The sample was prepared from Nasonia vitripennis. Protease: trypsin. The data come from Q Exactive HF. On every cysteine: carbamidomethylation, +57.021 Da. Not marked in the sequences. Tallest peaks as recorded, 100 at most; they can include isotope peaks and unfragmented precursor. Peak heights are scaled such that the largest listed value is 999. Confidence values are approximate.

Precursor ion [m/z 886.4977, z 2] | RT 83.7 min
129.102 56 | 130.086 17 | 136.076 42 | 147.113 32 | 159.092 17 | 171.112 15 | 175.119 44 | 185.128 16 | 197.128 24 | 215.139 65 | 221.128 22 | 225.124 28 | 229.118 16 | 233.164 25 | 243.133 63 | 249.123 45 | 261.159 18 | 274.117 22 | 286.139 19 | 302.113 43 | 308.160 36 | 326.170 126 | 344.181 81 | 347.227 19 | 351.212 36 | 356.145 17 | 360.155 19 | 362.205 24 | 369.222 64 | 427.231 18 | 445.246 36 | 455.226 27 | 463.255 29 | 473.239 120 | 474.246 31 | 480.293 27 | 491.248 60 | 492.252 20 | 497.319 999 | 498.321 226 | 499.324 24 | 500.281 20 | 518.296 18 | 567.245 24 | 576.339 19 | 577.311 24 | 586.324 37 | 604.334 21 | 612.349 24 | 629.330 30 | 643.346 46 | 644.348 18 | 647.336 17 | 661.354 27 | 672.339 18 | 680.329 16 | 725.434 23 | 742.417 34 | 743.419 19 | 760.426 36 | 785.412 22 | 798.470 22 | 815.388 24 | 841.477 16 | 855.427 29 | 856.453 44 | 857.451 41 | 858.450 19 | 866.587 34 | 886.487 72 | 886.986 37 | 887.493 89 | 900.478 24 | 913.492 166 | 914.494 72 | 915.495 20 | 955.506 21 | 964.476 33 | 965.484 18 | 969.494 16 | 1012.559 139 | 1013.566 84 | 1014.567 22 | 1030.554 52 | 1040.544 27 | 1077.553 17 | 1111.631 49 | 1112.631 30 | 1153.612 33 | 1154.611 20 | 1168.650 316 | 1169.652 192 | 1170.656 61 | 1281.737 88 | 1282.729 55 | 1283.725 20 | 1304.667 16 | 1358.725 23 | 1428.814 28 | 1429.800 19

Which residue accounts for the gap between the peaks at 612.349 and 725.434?
The gap equals 113.085 and corresponds to leucine or isoleucine (L/I), which has a residue mass of 113.084.

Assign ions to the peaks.
129.102 (y1-H2O) | 130.086 (y1-NH3) | 147.113 (y1) | 171.112 (internal IG) | 215.139 (a2) | 221.128 (internal TF-CO) | 225.124 (b2-H2O) | 229.118 (internal LD) | 233.164 (internal FI-CO) | 243.133 (b2) | 249.123 (internal TF) | 261.159 (internal FI) | 326.170 (b3-H2O) | 344.181 (b3) | 351.212 (internal PPR) | 362.205 (internal LTF) | 463.255 (a4) | 473.239 (b4-H2O) | 474.246 (b4-H2O isotope) | 480.293 (y4-NH3) | 491.248 (b4) | 492.252 (b4 isotope) | 497.319 (y4) | 498.321 (y4 isotope) | 499.324 (y4 2nd isotope) | 576.339 (a5) | 586.324 (b5-H2O) | 604.334 (b5) | 612.349 (y5) | 643.346 (b6-H2O) | 644.348 (b6-H2O isotope) | 661.354 (b6) | 725.434 (y6) | 742.417 (b7-H2O) | 743.419 (b7-H2O isotope) | 760.426 (b7) | 841.477 (b8-H2O) | 886.487 (parent²⁺) | 886.986 (parent²⁺ isotope) | 913.492 (y8) | 914.494 (y8 isotope) | 915.495 (y8 2nd isotope) | 1012.559 (y9) | 1013.566 (y9 isotope) | 1014.567 (y9 2nd isotope) | 1111.631 (y10) | 1112.631 (y10 isotope) | 1168.650 (y11) | 1169.652 (y11 isotope) | 1170.656 (y11 2nd isotope) | 1281.737 (y12) | 1282.729 (y12 isotope) | 1283.725 (y12 2nd isotope) | 1428.814 (y13)

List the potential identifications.
ELTFIGVVGMLDPPRK [fairly high]

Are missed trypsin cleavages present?
The chain stayed uncut after R15, which makes 1.

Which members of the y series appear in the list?
y1, y4, y5, y6, y8, y9, y10, y11, y12 and y13.

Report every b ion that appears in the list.
b2, b3, b4, b5, b6 and b7.